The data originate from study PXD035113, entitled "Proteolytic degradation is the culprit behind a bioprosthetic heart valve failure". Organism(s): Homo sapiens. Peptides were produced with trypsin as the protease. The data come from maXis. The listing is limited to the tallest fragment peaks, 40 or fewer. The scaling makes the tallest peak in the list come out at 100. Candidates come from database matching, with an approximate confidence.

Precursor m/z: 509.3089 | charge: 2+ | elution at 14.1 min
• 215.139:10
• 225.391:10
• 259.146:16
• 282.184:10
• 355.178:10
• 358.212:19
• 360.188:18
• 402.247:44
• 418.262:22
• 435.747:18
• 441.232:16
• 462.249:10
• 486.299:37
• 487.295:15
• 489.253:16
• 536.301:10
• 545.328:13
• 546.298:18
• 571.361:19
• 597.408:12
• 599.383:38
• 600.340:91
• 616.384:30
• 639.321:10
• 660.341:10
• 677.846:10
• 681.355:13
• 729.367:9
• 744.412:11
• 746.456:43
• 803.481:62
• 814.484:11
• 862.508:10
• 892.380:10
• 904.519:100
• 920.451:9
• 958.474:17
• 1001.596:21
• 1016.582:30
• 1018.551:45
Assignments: 358.212 (y3+) | 486.299 (y4+) | 599.383 (y5+) | 746.456 (y6+) | 803.481 (y7+) | 402.247 (y7++) | 904.519 (y8+) | 215.139 (b2+) | 814.484 (b8+)
Candidate sequences:
#1 ITGFLKPGK(cam) - likely
#2 ITGFLK(cam)PGK - long shot
The doubt is over which residue is modified.